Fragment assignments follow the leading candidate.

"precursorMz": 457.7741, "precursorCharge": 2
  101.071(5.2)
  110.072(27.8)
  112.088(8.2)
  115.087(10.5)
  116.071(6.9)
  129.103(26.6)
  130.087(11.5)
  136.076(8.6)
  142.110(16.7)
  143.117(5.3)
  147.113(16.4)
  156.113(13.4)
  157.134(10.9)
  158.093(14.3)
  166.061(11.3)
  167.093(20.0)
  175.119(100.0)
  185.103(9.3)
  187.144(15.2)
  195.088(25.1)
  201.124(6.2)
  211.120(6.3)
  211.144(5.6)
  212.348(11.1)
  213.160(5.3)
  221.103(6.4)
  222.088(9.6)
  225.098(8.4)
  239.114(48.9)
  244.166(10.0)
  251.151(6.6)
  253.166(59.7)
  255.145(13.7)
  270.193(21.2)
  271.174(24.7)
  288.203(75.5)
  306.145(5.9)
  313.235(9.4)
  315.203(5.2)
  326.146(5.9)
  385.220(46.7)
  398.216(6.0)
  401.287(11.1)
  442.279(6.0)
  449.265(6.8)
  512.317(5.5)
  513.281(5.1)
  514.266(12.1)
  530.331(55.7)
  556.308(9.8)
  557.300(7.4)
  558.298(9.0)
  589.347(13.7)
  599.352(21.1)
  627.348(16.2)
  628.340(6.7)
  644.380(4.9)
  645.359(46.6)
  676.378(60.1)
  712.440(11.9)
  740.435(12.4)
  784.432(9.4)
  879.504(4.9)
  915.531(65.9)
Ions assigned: 175.119 = y1; 288.203 = y2; 253.166 = b2-NH3; 530.331 = y4; 385.220 = b3; 645.359 = y5; 271.174 = y2-NH3; 270.193 = b2; 599.352 = a5; 627.348 = b5; 158.093 = y1-NH3; 740.435 = b6; 514.266 = b4; 712.440 = a6; 401.287 = y3; 112.088 = Imm-R-NH3; 449.265 = prec-NH3^2; 628.340 = y5-NH3; 512.317 = y4-H2O
Candidate sequences:
1. RIDELIR (90%)
2. IRDELIR (5%)
The peaks leave doubt about the order of one residue pair.
Modified residues: none
Chemical formula: C39H71N13O12
Monoisotopic mass: 913.5345 Da
Precursor error: -0.9 ppm
Matched intensity: 48%
Bond coverage: 5 of 6
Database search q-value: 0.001
Protein match: Uncharacterized UDP-glucosyltransferase YdhE (ydhE, O05496)
Position in protein: 385-391
Precursor neutral mass: 913.534 Da
Cleavage: one end was not made by the enzyme
Order not shown by the fragments: R1-I2

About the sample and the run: Species: Bacillus subtilis subsp. subtilis str. 168. Sample details: strain: 168. The protease used was trypsin. Acquisition was done on Q Exactive.